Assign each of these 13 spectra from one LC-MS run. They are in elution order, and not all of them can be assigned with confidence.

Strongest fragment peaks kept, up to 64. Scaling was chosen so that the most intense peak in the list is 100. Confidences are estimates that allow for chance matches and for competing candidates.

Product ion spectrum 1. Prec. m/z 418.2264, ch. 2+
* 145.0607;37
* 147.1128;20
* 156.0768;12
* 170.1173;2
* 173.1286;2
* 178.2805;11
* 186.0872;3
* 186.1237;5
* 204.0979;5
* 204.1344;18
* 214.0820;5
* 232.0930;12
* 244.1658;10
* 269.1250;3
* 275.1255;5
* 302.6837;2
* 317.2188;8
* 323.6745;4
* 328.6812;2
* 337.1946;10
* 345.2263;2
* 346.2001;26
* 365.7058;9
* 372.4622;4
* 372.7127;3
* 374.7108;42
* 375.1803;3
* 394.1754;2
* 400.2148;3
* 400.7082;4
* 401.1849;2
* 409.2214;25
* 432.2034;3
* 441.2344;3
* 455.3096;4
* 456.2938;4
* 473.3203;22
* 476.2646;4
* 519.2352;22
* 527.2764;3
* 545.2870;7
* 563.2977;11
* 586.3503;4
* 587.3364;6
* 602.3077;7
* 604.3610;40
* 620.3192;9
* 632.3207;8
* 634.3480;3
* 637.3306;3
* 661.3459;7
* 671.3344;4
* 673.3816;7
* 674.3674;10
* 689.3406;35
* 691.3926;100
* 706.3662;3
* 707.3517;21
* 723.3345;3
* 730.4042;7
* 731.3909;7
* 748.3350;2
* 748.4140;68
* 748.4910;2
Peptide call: SGSMRLGK - very strong
PTMs: none
Formula: C33H62N12O11S
Precursor neutral mass: 834.438 Da
Stretches of unproven order: none
Marked peaks:
145.0607  b2+
147.1128  y1+
186.1237  y2-H2O+
204.0979  a3+
204.1344  y2+
214.0820  b3-H2O+
232.0930  b3+
302.6837  y5++
317.2188  y3+
337.1946  y6-H2O++
346.2001  y6++
365.7058  y7-H2O++
374.7108  y7++
375.1803  internal-SMR
409.2214  prec-H2O++
432.2034  internal-GSMR
455.3096  y4-H2O+
456.2938  y4-NH3+
473.3203  y4+
519.2352  b5+
587.3364  y5-NH3+
604.3610  y5+
632.3207  b6+
661.3459  a7+
671.3344  b7-H2O+
673.3816  y6-H2O+
674.3674  y6-NH3+
689.3406  b7+
691.3926  y6+
730.4042  y7-H2O+
731.3909  y7-NH3+
748.4140  y7+

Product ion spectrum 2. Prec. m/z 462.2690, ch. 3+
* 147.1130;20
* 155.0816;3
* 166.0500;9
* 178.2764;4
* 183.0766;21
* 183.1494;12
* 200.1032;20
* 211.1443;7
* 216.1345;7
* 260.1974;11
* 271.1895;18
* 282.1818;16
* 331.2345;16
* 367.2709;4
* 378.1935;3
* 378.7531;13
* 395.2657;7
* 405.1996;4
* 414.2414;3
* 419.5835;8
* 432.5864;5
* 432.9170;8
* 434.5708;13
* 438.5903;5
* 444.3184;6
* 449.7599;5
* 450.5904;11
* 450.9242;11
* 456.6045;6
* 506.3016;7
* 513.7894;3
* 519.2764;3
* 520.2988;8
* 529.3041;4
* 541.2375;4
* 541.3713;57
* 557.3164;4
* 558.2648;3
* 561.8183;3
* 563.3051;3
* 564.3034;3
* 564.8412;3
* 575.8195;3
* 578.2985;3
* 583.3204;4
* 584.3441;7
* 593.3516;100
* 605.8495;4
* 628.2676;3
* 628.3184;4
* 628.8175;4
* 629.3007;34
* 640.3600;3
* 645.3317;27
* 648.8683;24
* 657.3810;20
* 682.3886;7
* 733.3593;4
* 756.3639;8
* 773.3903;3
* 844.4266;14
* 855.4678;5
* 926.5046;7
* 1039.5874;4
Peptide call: AQGTRDSKPIALK - very strong
PTMs: none
Formula: C59H105N19O19
Protein: Cyclin-dependent kinase 12 (CDK12, Q9NYV4)
Protein positions: 497-509
Precursor neutral mass: 1383.785 Da
Stretches of unproven order: T4-D6, S7-K8
Marked peaks:
147.1130  y1+
183.0766  b2-NH3+
183.1494  internal-PI-CO
200.1032  b2+
211.1443  internal-PI
216.1345  internal-SK
260.1974  y2+
271.1895  y5++
282.1818  internal-PIA
331.2345  y3+
378.7531  y7++
395.2657  internal-PIAL
438.5903  y12+++
444.3184  y4+
519.2764  b10-NH3++
541.3713  y5+
563.3051  b11++
564.8412  y10++
584.3441  y11-H2O++
593.3516  y11++
629.3007  b6+
648.8683  y12-NH3++
657.3810  y12++
844.4266  b8+

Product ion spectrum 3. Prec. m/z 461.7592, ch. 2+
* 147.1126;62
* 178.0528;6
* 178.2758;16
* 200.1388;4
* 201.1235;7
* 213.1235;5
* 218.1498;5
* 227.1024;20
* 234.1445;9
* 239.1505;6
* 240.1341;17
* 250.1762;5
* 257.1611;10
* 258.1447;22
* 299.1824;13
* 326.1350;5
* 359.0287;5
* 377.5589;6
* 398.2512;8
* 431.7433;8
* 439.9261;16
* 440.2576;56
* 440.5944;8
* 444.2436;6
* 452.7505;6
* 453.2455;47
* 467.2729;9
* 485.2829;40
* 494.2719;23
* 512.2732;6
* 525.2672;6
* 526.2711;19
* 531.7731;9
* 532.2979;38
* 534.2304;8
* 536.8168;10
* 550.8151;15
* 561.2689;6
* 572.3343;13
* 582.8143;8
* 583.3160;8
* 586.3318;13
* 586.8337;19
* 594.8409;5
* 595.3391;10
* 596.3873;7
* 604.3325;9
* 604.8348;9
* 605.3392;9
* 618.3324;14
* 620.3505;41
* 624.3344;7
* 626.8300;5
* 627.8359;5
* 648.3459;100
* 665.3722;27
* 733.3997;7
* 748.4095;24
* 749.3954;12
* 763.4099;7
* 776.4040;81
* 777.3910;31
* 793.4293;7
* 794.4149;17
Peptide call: QLRSYQK - weak
Precursor neutral mass: 921.504 Da
Marked peaks:
147.1126  y1+
257.1611  y2-H2O+
258.1447  y2-NH3+
398.2512  b3+
452.7505  prec-H2O++
453.2455  prec-NH3++
467.2729  b4-H2O+
485.2829  b4+
525.2672  y4+
620.3505  a5+
648.3459  b5+
748.4095  a6+
776.4040  b6+

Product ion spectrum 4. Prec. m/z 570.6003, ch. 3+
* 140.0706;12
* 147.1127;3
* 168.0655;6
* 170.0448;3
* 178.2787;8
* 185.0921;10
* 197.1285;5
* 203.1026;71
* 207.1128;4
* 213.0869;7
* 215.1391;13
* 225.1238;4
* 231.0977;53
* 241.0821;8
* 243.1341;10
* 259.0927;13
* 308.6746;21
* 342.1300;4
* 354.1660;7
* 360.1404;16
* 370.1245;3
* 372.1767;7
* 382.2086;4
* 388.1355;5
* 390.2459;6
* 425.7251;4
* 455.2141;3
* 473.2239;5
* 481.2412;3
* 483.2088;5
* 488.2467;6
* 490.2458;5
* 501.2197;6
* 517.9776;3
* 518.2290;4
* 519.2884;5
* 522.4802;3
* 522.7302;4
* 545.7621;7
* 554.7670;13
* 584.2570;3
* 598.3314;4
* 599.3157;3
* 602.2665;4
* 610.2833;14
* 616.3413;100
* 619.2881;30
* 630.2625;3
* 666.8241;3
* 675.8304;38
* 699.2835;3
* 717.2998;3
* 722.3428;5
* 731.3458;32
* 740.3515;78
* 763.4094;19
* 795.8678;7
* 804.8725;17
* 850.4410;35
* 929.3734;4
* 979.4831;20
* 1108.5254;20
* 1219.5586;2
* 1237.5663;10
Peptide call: TEELEEESFPERSK - very strong
PTMs: none
Formula: C72H112N18O30
Protein: Thyroid hormone receptor-associated protein 3 (THRAP3, Q9Y2W1)
Protein positions: 487-500
Precursor neutral mass: 1708.779 Da
Stretches of unproven order: R12-S13
Marked peaks:
147.1127  y1+
203.1026  a2+
213.0869  b2-H2O+
215.1391  internal-EL-CO
225.1238  internal-EL-H2O
231.0977  b2+
241.0821  internal-EE-H2O
243.1341  internal-EL
259.0927  internal-EE
308.6746  y5++
342.1300  b3-H2O+
354.1660  internal-EEL-H2O
360.1404  b3+
370.1245  internal-EEE-H2O
372.1767  internal-EEL
382.2086  y6++
388.1355  internal-EEE
390.2459  y3+
425.7251  y7++
455.2141  b4-H2O+
473.2239  b4+
481.2412  y8-H2O++
490.2458  y8++
501.2197  internal-EELE
519.2884  y4+
545.7621  y9-H2O++
554.7670  y9++
584.2570  b5-H2O+
598.3314  y5-H2O+
599.3157  y5-NH3+
602.2665  b5+
610.2833  y10-H2O++
616.3413  y5+
619.2881  y10++
666.8241  y11-H2O++
675.8304  y11++
731.3458  y12-H2O++
740.3515  y12++
763.4094  y6+
795.8678  y13-H2O++
804.8725  y13++
850.4410  y7+
929.3734  b8-H2O+
979.4831  y8+
1108.5254  y9+
1219.5586  y10-H2O+
1237.5663  y10+

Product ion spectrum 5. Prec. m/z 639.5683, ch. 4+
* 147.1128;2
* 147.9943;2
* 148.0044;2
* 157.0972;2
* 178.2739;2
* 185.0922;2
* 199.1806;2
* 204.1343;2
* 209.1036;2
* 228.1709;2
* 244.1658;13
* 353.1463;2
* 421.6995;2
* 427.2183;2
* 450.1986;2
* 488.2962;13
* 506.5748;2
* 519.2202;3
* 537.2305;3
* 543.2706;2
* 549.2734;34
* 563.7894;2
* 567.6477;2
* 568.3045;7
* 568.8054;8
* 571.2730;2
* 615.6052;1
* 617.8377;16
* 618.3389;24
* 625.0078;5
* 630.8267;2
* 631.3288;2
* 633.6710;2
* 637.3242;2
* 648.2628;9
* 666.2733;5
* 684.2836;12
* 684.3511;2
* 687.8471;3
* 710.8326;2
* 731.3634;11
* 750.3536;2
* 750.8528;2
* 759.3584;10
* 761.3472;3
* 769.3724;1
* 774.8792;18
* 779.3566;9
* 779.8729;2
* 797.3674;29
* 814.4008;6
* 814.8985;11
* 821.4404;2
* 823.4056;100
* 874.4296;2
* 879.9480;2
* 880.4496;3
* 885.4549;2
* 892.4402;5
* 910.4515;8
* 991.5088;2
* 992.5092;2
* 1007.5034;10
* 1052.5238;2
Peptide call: EPSGPSELIPSSTFSAHNRREEK - strong
PTMs: none
Formula: C108H171N33O39
Protein: Protein LTV1 homolog (LTV1, Q96GA3)
Protein positions: 74-96
Precursor neutral mass: 2554.244 Da
Stretches of unproven order: E1-E7, S15-E22
Marked peaks:
147.1128  y1+
157.0972  internal-PS-CO
185.0922  internal-PS
209.1036  internal-AH
353.1463  b4-H2O+
427.2183  internal-PSEL
450.1986  b5-H2O+
537.2305  b6-H2O+
549.2734  y14+++
563.7894  y9++
637.3242  y10++
666.2733  b7-H2O+
684.2836  b7+
687.8471  y11++
731.3634  y12++
769.3724  a8+
774.8792  y13++
779.3566  b8-H2O+
797.3674  b8+
814.8985  y14-NH3++
823.4056  y14++
879.9480  y15++
880.4496  y15++ iso1
892.4402  b9-H2O+
910.4515  b9+
1007.5034  b10+

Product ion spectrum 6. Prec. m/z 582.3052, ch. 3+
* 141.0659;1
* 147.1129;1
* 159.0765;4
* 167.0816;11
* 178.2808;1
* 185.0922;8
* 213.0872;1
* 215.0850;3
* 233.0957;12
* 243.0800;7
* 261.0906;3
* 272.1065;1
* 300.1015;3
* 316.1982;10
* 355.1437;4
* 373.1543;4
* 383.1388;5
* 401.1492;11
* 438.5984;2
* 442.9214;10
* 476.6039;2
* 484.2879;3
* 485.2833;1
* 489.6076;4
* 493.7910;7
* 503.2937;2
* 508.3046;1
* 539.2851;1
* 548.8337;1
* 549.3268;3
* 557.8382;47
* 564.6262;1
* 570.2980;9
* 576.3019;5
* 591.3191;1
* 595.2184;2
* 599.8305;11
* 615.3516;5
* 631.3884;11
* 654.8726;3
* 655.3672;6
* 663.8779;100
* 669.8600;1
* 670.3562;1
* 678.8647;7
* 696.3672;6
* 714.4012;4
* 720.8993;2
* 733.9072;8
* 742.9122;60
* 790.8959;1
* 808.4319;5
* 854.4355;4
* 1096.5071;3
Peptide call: EMGTPDVRIDTRLNK - very strong
PTMs: none
Formula: C72H125N23O25S
Precursor neutral mass: 1743.894 Da
Stretches of unproven order: R8-D10, T11-N14
Marked peaks:
141.0659  internal-GT-H2O
147.1129  y1+
159.0765  internal-GT
185.0922  internal-PD-CO
213.0872  internal-PD
233.0957  a2+
243.0800  b2-H2O+
261.0906  b2+
300.1015  b3-H2O+
316.1982  y5++
401.1492  b4-H2O+
476.6039  y12+++
484.2879  internal-DVRI
485.2833  internal-TRLN
508.3046  y8++
548.8337  y9-H2O++
549.3268  y9-NH3++
557.8382  y9++
576.3019  prec-H2O+++
615.3516  y10++
631.3884  y5+
654.8726  y11-H2O++
655.3672  y11-NH3++
663.8779  y11++
696.3672  internal-PDVRID
714.4012  y12++
733.9072  y13-H2O++
742.9122  y13++
790.8959  b14-H2O++
808.4319  y14++
1096.5071  b10-H2O+

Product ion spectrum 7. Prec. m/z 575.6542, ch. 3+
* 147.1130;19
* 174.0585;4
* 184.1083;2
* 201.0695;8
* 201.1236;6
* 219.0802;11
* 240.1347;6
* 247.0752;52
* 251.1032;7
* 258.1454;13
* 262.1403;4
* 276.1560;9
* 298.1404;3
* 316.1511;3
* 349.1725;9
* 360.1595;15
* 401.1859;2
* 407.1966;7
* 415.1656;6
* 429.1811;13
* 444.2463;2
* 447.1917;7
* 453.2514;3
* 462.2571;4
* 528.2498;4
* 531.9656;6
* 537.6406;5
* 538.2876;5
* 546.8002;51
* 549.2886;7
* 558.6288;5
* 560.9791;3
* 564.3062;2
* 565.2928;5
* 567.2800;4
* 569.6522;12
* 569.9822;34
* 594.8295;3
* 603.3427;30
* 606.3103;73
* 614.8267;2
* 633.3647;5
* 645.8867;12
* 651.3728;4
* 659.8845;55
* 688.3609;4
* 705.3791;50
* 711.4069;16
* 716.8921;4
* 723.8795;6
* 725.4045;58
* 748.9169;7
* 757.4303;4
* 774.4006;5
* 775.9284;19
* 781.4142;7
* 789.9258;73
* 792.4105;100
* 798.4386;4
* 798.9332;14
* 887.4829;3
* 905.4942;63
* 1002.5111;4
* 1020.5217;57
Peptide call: NPPARRTLADIIMEK - strong
PTMs: none
Formula: C74H129N23O22S
Protein: Bystin (BYSL, Q13895)
Protein positions: 140-154
Precursor neutral mass: 1723.941 Da
Stretches of unproven order: P3-D10
Marked peaks:
147.1130  y1+
184.1083  a2+
258.1454  y2-H2O+
276.1560  y2+
407.1966  y3+
537.6406  y14+++
538.2876  b10-NH3++
546.8002  b10++
569.6522  prec-H2O+++
569.9822  prec-NH3+++
594.8295  b11-NH3++
603.3427  b11++
633.3647  y5+
651.3728  b12-NH3++
659.8845  b12++
716.8921  b13-NH3++
725.4045  b13++
748.9169  y13-NH3++
757.4303  y13++
781.4142  b14-NH3++
789.9258  b14++
Probably co-isolated: MDLSVGSLSDK (2+, m/z 576.28): b2+ 247.0752, y2+ 262.1403, y3+ 349.1725, b3+ 360.1595, b4+ 447.1917, y4+ 462.2571, y5+ 549.2886, y6+ 606.3103, y7+ 705.3791, y8+ 792.4105, y9+ 905.4942, y10+ 1020.5217

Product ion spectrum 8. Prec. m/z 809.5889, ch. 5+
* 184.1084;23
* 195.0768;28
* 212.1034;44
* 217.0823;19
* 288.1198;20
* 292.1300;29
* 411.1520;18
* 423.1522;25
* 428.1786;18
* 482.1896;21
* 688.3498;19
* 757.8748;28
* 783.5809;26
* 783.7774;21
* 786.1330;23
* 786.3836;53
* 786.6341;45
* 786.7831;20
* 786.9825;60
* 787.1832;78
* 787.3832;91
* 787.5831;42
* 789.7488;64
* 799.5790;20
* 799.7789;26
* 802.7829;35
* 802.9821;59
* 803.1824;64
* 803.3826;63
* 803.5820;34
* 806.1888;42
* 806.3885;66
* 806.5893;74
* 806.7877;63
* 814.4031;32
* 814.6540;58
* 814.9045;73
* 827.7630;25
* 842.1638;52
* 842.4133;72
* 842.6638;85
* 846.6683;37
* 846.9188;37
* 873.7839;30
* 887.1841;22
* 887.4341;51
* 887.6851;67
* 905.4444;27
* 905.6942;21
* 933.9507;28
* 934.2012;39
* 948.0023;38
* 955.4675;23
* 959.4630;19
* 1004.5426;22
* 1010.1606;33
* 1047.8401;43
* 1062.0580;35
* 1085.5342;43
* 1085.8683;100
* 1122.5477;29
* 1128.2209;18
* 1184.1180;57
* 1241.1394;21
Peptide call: NPTDAYQLNYDMHNPFDIC(cam)AASYRPIYRGKPVEK - strong
PTMs: carbamidomethylation on C19
Formula: C180H267N49O54S2
Protein: Coatomer subunit alpha (COPA, P53621)
Protein positions: 1151-1184
Precursor neutral mass: 4042.908 Da
Stretches of unproven order: T3-D4, A5-Y6, N9-Y10, D11-H13, P15-F16, C19-K34
Marked peaks:
184.1084  a2+
195.0768  b2-NH3+
212.1034  b2+
288.1198  internal-TDA
411.1520  b4-NH3+
428.1786  b4+
482.1896  b5-NH3+
786.7831  y33^5
786.9825  y33^5 iso1
787.1832  y33^5 iso2
787.3832  y33^5 iso3
789.7488  y20+++
806.1888  prec-NH3^5
806.3885  prec-NH3^5 iso1
806.5893  prec-NH3^5 iso2
806.7877  prec-NH3^5 iso3
827.7630  y21+++
948.0023  y16++
955.4675  y24+++
1004.5426  y17++
1047.8401  y26+++
1062.0580  y18++
1085.5342  y27+++
1085.8683  y27+++ iso1
1128.2209  y28+++
1184.1180  y20++
1241.1394  y21++

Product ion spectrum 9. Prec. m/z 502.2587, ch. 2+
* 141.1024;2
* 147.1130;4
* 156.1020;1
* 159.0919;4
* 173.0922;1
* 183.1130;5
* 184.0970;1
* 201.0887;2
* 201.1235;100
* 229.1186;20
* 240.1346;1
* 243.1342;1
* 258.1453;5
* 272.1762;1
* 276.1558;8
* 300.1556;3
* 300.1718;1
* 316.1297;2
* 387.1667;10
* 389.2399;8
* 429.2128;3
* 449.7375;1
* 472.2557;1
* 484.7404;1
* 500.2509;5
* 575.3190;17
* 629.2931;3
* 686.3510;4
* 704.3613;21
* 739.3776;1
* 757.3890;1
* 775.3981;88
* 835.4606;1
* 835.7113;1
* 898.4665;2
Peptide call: DLAEWLEK - very strong
PTMs: none
Formula: C46H70N10O15
Protein: Acetyl-CoA carboxylase 1 (ACACA, Q13085)
Protein positions: 2269-2276
Precursor neutral mass: 1002.503 Da
Stretches of unproven order: D1-L2
Marked peaks:
147.1130  y1+
159.0919  imm W
173.0922  internal-AE-CO
201.0887  internal-AE
201.1235  a2+
229.1186  b2+
243.1342  internal-LE
258.1453  y2-H2O+
272.1762  internal-WL-CO
276.1558  y2+
300.1556  b3+
300.1718  internal-WL
316.1297  internal-EW
387.1667  internal-AEW
389.2399  y3+
429.2128  internal-EWL
500.2509  internal-LAEW
575.3190  y4+
686.3510  y5-H2O+
704.3613  y5+
757.3890  y6-H2O+
775.3981  y6+

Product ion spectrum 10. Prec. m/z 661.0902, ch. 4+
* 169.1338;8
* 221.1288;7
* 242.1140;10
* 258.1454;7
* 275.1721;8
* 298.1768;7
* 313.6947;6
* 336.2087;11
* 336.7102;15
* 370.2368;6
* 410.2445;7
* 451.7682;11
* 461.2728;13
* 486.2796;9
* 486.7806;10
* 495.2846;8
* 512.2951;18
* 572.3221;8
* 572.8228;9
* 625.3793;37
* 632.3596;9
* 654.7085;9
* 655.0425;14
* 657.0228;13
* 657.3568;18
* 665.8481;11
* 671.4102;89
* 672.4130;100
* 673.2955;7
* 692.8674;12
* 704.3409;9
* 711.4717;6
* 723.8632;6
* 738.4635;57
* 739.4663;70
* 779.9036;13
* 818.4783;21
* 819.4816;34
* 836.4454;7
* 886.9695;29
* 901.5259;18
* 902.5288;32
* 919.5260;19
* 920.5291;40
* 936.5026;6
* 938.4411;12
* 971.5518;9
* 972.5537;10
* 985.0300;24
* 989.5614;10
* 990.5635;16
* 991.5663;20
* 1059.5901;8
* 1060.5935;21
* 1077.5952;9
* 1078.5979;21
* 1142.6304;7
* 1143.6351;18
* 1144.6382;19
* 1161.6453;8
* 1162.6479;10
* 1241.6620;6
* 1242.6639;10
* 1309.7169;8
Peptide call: TGNDWVPVTIIDVRGHSYLQENK - strong
PTMs: none
Formula: C117H181N33O37
Protein: NEDD4-binding protein 2-like 2 (N4BP2L2, Q92802)
Protein positions: 50-72
Precursor neutral mass: 2640.332 Da
Stretches of unproven order: T1-V6, I11-D12, V13-K23
Marked peaks:
657.0228  y17+++
657.3568  y17+++ iso1
665.8481  y11++
673.2955  b6+
779.9036  y13++
836.4454  y14++
886.9695  y15++
936.5026  y16++
985.0300  y17++
Probably co-isolated: NRQILLYSATFPLSVQK (3+, m/z 660.04): y2+ 275.1721, y4+ 461.2728, b4+ 512.2951, b5+ 625.3793, y6+ 671.4102, b6+ 738.4635, y7+ 818.4783, b7+ 901.5259, y8+ 919.5260, y9+ 990.5635, b9+ 1059.5901, y10+ 1077.5952

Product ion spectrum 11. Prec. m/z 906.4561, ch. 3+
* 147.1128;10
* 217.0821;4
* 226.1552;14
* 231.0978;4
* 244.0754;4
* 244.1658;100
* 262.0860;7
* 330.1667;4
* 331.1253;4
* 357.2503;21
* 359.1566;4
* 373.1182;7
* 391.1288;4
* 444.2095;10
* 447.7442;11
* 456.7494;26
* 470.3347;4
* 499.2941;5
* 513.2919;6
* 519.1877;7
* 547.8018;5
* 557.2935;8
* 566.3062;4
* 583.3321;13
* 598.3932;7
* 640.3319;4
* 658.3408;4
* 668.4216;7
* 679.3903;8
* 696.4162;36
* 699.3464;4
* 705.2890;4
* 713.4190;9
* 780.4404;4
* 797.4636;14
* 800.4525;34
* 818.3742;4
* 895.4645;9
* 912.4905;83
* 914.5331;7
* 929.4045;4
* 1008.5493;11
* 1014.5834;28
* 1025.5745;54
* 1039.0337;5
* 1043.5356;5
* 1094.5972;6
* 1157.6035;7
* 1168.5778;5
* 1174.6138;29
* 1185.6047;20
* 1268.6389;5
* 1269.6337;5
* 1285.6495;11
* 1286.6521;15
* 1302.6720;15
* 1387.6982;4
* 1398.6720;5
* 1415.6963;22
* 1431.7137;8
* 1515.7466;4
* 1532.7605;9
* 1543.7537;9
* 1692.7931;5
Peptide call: QARNLITDIC(cam)TEQC(cam)TLSDQLLPK - very strong
PTMs: carbamidomethylation on C10 and carbamidomethylation on C14
Formula: C113H193N33O40S2
Precursor neutral mass: 2716.346 Da
Stretches of unproven order: Q1-L5, T15-L16
Marked peaks:
147.1128  y1+
217.0821  internal-TD
226.1552  y2-H2O+
231.0978  internal-TE
244.0754  internal-C(cam)T-H2O
244.1658  y2+
262.0860  internal-C(cam)T
330.1667  internal-ITD
331.1253  internal-SDQ
357.2503  y3+
359.1566  internal-TEQ
373.1182  internal-C(cam)TE-H2O
391.1288  internal-C(cam)TE
444.2095  internal-LSDQ
447.7442  b8-H2O++
456.7494  b8++
470.3347  y4+
513.2919  b9++
519.1877  internal-C(cam)TEQ
566.3062  b5-NH3+
583.3321  b5+
598.3932  y5+
668.4216  a6+
679.3903  b6-NH3+
696.4162  b6+
699.3464  b12-H2O++
713.4190  y6+
780.4404  b7-NH3+
797.4636  b7+
800.4525  y7+
895.4645  b8-NH3+
912.4905  b8+
1008.5493  b9-NH3+
1014.5834  y9+
1025.5745  b9+
1157.6035  a10+
1168.5778  b10-NH3+
1174.6138  y10+
1185.6047  b10+
1268.6389  b11-H2O+
1269.6337  b11-NH3+
1285.6495  y11-NH3+
1286.6521  b11+
1302.6720  y11+
1387.6982  a12+
1398.6720  b12-NH3+
1415.6963  b12+
1431.7137  y12+
1515.7466  y13-NH3+
1532.7605  y13+
1543.7537  b13+
1692.7931  y14+

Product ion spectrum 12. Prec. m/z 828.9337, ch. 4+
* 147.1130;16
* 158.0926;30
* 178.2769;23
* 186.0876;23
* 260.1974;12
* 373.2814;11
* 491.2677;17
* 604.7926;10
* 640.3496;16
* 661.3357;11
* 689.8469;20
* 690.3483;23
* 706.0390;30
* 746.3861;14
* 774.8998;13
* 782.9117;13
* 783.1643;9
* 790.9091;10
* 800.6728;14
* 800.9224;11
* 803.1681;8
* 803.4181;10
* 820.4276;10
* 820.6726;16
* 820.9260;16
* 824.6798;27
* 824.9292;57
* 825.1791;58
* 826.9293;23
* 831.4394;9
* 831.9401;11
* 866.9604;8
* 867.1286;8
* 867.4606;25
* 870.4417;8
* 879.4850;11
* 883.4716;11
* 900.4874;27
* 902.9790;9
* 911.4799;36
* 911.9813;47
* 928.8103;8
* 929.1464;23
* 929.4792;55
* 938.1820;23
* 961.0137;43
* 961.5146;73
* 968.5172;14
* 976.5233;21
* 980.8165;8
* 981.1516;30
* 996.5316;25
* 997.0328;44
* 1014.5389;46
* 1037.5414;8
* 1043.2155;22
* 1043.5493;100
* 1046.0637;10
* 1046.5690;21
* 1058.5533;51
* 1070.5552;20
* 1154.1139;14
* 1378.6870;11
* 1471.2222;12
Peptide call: NASNDIVRHGGSLGLGLAAMGTARQDVYDLLK - strong
PTMs: none
Formula: C141H234N44O46S
Precursor neutral mass: 3311.706 Da
Stretches of unproven order: N1-A2, S3-V7, H9-S12, A19-D29
Marked peaks:
147.1130  y1+
158.0926  a2+
186.0876  b2+
260.1974  y2+
373.2814  y3+
604.7926  b12++
661.3357  b13++
689.8469  b14++
690.3483  b14++ iso1
746.3861  b15++
774.8998  b16++
790.9091  y14++
824.6798  prec-NH3++++
824.9292  prec-NH3++++ iso1
825.1791  prec-NH3++++ iso2
831.4394  b17++
831.9401  b17++ iso1
866.9604  b18++
867.1286  y25+++
870.4417  b8+
911.4799  y17++
911.9813  y17++ iso1
980.8165  b29+++
996.5316  y19++
997.0328  y19++ iso1
1043.2155  y30+++
1378.6870  b14+

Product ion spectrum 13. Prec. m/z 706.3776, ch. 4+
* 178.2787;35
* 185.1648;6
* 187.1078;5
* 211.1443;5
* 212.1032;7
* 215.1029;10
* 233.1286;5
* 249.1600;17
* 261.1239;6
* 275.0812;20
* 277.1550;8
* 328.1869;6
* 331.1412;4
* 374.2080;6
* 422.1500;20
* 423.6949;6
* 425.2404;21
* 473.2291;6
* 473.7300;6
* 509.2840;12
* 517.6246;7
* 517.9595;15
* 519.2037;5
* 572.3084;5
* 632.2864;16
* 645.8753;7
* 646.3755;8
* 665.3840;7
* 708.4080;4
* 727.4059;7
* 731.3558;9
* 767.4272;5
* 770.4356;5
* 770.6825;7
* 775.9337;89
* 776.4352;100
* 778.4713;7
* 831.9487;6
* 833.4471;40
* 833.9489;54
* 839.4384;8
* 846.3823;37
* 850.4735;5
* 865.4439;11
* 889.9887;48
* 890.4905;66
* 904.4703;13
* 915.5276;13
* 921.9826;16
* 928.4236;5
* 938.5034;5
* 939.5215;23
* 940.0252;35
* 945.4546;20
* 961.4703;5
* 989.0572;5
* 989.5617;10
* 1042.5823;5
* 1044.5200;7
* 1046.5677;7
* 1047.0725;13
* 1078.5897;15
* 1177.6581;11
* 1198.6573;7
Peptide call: NC(cam)FPLVDVVIDPYLVYHLRPHQK - very strong
PTMs: carbamidomethylation on C2
Formula: C132H200N34O33S
Protein: DNA repair and recombination protein RAD54B (RAD54B, Q9Y620)
Protein positions: 279-301
Precursor neutral mass: 2821.481 Da
Stretches of unproven order: N1-C2, P20-K23
Marked peaks:
187.1078  internal-VD-CO
211.1443  internal-PL
215.1029  internal-VD
233.1286  internal-PY-CO
249.1600  internal-YL-CO
261.1239  internal-PY
275.0812  b2+
277.1550  internal-YL
328.1869  internal-LVD
374.2080  internal-PYL
422.1500  b3+
425.2404  internal-PLVD
509.2840  y4+
517.6246  y12+++
519.2037  b4+
632.2864  b5+
645.8753  y10++
646.3755  y10++ iso1
665.3840  y5+
727.4059  y11++
731.3558  b6+
767.4272  y12-NH3++
775.9337  y12++
776.4352  y12++ iso1
778.4713  y6+
833.4471  y13++
833.9489  y13++ iso1
846.3823  b7+
889.9887  y14++
890.4905  y14++ iso1
915.5276  y7+
928.4236  b8-NH3+
939.5215  y15++
940.0252  y15++ iso1
945.4546  b8+
989.0572  y16++
989.5617  y16++ iso1
1044.5200  b9+
1046.5677  y17++
1047.0725  y17++ iso1
1078.5897  y8+
1177.6581  y9+

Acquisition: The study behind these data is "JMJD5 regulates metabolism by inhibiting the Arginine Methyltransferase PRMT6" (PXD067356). The study covers Homo sapiens and Mus musculus. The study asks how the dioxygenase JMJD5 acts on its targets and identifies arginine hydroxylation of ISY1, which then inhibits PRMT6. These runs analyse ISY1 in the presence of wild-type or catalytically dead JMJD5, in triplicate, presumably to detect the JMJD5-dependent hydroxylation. Experimental condition: genotype: JMJD5 wild type. The proteins were cleaved with trypsin. The fragmentation method was HCD, and the measurements were made on Orbitrap Fusion Lumos.